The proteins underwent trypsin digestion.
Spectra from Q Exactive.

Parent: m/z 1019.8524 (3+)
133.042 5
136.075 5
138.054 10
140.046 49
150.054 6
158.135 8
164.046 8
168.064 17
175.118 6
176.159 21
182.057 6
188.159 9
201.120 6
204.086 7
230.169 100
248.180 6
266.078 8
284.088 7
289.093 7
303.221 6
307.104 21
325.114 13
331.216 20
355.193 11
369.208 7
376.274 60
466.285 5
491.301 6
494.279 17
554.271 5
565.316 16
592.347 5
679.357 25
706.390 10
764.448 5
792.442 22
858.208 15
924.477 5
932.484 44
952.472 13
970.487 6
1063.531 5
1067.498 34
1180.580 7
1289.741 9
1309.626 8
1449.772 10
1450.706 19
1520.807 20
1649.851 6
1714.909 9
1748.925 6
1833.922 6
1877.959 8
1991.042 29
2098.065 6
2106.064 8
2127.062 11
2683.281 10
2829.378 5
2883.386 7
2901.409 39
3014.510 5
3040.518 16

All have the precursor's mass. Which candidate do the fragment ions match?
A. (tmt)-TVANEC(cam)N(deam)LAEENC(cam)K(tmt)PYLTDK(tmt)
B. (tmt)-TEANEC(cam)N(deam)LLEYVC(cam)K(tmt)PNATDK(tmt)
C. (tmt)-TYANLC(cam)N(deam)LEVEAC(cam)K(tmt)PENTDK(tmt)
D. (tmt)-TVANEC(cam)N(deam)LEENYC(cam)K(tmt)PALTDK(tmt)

Candidate C. Matching the b and y ions to the spectrum gives 4 for A, 4 for B, 23 for C and 4 for D.

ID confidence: 0.99
Annotated peaks:
376.274  y1
491.301  y2
592.347  y3
706.390  y4
932.484  y6
1289.741  y7
1449.772  y8
1520.807  y9
1649.851  y10
1748.925  y11
1877.959  y12
1991.042  y13
2106.064  y14
331.216  b1
494.279  b2
565.316  b3
679.357  b4
792.442  b5
952.472  b6
1067.498  b7
1180.580  b8
1309.626  b9
1063.531  b14^2
303.221  a1
466.285  a2
764.448  a5
924.477  a6
133.042  immonium C(cam)
136.075  immonium Y
230.169  whole tag